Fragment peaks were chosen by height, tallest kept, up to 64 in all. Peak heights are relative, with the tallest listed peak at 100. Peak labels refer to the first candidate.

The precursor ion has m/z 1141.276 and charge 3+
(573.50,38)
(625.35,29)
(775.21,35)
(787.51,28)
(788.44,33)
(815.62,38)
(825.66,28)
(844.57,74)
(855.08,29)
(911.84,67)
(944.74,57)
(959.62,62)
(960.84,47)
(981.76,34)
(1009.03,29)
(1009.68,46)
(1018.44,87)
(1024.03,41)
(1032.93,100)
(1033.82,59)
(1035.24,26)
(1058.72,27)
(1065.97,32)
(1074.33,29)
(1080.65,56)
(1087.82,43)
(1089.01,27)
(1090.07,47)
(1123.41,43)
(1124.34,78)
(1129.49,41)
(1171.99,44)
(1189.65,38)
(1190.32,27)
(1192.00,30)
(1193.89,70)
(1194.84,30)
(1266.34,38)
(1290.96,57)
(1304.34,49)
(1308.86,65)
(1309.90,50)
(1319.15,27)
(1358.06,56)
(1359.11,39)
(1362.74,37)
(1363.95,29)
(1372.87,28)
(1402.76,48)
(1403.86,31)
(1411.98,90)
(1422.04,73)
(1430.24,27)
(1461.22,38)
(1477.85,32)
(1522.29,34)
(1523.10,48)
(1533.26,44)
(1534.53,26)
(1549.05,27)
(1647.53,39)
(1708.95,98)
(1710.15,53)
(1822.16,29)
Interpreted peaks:
y7	844.57
y8 +H	981.76
y19²⁺	1032.93
y20²⁺ +L	1090.07
y22²⁺ +IS	1189.65
y24²⁺ +TQ	1304.34
y26²⁺ +SQ	1411.98
y27²⁺ +V	1461.22
y29²⁺ +SG	1533.26
y31²⁺ +DL	1647.53
b8	815.62
b21²⁺	1087.82
a8 or y22-H2O³⁺	787.51
Candidate: KDLSGVSQTQISLPFISAGEN(+0.98)GPLHLEVNLTR [0.70]; else KDLSGVSQTQISLPFISAGENGPLHLEVNLTR isolated at M+1 [0.10]
Measured neutral mass: 3420.806 Da

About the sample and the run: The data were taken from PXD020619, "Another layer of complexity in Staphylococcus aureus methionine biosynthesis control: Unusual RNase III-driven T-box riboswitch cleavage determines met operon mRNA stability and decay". Source organism: Staphylococcus aureus subsp. aureus str. Newman. The protease used was trypsin. The experiment used CID for fragmentation. Fragment m/z values are accurate only to about 0.5.